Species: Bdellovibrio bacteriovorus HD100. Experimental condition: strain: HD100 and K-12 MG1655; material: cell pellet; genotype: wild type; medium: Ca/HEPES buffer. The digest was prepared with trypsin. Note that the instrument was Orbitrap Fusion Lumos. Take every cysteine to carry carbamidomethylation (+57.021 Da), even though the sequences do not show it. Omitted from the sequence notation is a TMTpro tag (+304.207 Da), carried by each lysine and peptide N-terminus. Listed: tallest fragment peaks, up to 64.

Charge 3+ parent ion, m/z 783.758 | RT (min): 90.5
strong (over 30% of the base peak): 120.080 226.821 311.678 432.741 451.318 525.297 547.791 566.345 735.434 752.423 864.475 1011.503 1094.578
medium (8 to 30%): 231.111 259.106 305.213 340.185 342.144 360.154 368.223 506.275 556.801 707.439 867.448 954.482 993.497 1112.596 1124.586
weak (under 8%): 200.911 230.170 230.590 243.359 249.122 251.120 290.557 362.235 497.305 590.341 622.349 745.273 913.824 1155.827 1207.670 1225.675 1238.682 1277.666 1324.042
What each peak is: 735.434 is b4, 525.297 is b2, 864.475 is b5, 1011.503 is y6, 566.345 is y2, 451.318 is y1, 1094.578 is b7-H2O, 120.080 is Imm-F, 752.423 is y3, 954.482 is y5, 867.448 is y4, 231.111 is int(FT-H2O), 1112.596 is b7, 707.439 is a4, 1124.586 is y7, 340.185 is int(PIE), 993.497 is y6-H2O, 305.213 is cleaved tag, 622.349 is b3, 249.122 is int(FT), 362.235 is b1, 497.305 is a2, 1207.670 is b8-H2O, 1225.675 is b8
Proposed sequence: GYPIEFTILGSDWDK
Chance of being right: 0.65
Alternatives: GYPIEFTLLGSDWDK, 0.35
These differ only by I and L, which have the same mass.
Measured neutral mass: 2348.252 Da